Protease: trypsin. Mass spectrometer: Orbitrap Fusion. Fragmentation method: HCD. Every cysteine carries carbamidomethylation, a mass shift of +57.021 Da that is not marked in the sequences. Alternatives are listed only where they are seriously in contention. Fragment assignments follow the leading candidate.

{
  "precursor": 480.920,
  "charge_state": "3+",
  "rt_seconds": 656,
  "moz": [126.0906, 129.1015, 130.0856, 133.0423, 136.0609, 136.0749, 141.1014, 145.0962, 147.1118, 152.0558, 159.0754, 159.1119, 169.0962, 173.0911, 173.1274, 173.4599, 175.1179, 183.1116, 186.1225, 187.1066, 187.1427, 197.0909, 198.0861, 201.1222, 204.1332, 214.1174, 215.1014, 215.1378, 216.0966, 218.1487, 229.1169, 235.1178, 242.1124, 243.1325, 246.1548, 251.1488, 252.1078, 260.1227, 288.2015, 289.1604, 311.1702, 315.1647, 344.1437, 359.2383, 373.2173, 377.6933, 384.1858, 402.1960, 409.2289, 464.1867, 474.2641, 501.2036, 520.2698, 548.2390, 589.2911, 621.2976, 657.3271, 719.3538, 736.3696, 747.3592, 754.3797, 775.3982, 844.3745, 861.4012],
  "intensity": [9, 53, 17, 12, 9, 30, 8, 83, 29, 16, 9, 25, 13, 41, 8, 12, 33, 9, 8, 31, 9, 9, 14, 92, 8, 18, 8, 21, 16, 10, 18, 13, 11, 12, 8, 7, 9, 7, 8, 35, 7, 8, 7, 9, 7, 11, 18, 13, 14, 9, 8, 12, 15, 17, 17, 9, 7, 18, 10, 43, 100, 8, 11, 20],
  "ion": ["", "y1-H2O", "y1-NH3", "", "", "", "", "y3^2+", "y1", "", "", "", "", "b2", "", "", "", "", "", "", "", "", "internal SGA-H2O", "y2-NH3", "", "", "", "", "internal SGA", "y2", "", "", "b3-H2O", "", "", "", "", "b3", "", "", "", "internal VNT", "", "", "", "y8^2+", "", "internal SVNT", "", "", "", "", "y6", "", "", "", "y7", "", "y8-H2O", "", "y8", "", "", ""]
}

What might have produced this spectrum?
TASVNTIPHSSGAAK
Conf.: very strong

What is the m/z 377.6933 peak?
The ion observed at m/z 377.6933 is y8^2+. It represents the last 8 residues (PHSSGAAK), charge 2+.

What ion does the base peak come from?
The signal at m/z 754.3797 is annotated y8: the last 8 residues (PHSSGAAK), charge 1+.

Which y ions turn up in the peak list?
y1, y2, y3, y6, y7 and y8.

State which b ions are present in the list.
b2 and b3.